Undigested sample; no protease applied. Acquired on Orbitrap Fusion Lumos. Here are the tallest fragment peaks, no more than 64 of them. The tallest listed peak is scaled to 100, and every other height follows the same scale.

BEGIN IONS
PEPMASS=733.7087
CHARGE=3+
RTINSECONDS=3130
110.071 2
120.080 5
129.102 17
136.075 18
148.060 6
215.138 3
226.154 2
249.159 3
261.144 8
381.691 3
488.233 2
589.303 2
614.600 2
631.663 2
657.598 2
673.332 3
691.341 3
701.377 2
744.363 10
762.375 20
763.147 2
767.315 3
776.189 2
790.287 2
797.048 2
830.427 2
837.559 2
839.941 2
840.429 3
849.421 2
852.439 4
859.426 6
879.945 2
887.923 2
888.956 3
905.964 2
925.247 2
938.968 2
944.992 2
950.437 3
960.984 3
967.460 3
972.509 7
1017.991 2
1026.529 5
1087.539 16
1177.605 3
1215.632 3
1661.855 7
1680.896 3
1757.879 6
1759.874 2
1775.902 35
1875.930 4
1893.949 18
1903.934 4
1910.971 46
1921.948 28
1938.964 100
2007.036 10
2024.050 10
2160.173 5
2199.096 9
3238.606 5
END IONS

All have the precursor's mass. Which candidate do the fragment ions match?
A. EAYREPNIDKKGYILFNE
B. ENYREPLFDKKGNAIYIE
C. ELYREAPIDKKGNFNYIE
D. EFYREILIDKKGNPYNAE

Candidate C: ELYREAPIDKKGNFNYIE. The b and y ions that match come to 3 for A, 5 for B, 13 for C and 2 for D.

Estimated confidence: 99%
Ions assigned: immonium F (120.080), immonium Y (136.075), y1 (148.060), a2 (215.138), y2 (261.144), b6^2+ (381.691), b5-H2O (673.332), b5 (691.341), b6-H2O (744.363), b6 (762.375), b7 (859.426), b15-NH3^2+ (879.945), b16-H2O^2+ (960.984), b8 (972.509), b17^2+ (1026.529), b9 (1087.539), b10 (1215.632), b14 (1661.855), b15-H2O (1757.879), b15 (1775.902), a16 (1910.971), b16-NH3 (1921.948), b16 (1938.964), p (2199.096)